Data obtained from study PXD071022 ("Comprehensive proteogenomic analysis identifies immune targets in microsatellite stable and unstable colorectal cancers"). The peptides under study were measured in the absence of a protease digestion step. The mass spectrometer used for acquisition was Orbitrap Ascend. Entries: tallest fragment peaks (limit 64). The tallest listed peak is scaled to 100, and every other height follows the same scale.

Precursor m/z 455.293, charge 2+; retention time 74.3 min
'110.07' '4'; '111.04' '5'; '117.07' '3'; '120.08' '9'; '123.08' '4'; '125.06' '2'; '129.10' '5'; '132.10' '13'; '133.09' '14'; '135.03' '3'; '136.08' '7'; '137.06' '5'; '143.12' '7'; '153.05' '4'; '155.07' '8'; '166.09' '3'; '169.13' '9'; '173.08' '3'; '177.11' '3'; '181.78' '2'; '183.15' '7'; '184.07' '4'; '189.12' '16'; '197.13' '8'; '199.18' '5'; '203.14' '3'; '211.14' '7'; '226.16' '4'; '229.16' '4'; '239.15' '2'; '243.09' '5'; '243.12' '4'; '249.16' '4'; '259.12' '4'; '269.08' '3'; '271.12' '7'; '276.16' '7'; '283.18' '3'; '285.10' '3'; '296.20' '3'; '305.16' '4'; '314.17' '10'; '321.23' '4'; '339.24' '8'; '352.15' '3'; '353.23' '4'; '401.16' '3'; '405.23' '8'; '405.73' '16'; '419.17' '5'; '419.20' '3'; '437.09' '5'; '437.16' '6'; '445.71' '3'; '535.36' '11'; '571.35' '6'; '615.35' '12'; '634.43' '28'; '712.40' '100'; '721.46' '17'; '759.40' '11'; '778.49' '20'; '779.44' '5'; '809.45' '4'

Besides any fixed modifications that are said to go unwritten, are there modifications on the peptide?
No, nothing to report.

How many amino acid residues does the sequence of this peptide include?
9 residues long.

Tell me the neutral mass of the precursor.
Result 908.571 Da; calc: (m/z − 1.00728) × 2.

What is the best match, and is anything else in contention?
KPLPVVSGL (confidence 0.99)

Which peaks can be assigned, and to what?
132.10 -> y1, 189.12 -> y2, 276.16 -> y3, 571.35 -> y6, 226.16 -> b2, 339.24 -> b3, 535.36 -> b5, 634.43 -> b6, 721.46 -> b7, 778.49 -> b8, 321.23 -> b3-H2O, 296.20 -> PVV internal

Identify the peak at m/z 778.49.
You are looking at b8 at m/z 778.49, which corresponds to the first 8 residues (KPLPVVSG), charge 1+.

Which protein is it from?
Potassium voltage-gated channel subfamily E member 4 (KCNE4, Q8WWG9), residues 136 to 144.